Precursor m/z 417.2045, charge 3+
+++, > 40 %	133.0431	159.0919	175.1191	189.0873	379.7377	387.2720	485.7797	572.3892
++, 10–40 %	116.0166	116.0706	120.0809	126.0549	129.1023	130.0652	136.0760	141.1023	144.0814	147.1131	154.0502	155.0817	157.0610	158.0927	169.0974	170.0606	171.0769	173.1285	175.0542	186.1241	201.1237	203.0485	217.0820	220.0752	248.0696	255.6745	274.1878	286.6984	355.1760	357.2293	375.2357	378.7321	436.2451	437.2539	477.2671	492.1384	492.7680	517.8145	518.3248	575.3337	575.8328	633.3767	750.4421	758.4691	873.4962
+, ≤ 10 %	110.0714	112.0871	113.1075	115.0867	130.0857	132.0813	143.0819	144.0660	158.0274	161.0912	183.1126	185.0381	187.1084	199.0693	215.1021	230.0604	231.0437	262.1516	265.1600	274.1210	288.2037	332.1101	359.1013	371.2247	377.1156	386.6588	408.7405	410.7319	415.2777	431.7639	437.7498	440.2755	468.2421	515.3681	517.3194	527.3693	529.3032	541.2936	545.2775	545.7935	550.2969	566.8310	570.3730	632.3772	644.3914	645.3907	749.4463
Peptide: C[+57.0215]SEDWK[+57.0215]LVR
How sure: 0.90
PTMs: carbamidomethylation on C1 and carbamidomethylation on K6
Calculated monoisotopic mass: 1248.5921 Da
Error: -0.3 ppm
Intensity explained: 37%
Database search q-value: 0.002
From protein: Laminin subunit alpha-3 (LAMA3, Q16787)
Location: 2760-2768
Marked peaks: y1 175.1191, y2 274.1878, y3 387.2720, y4 572.3892, y4^2 286.6984, y5 758.4691, y5^2 379.7377, y6 873.4962, y6^2 437.2539, b2 248.0696, b3 377.1156, b4 492.1384, y1-NH3 158.0927, y5-NH3^2 371.2247, y7-H2O^2 492.7680, b2-H2O 230.0604, b3-H2O 359.1013, a1 133.0431, a2 220.0752, internal-SED 332.1101, immonium R-NH3 112.0871, immonium W 159.0919

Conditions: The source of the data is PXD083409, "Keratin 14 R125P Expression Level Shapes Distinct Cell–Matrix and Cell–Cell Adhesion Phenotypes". Sample from Homo sapiens. Recorded for this sample: material: integrin adhesion complexes from keratinocytes; time: 72 h culture; extract: DTBP-crosslinked integrin adhesion complex isolation, in-gel trypsin digestion. Proteins were cut into peptides with trypsin. Tandem mass spectra were obtained on Q Exactive HF.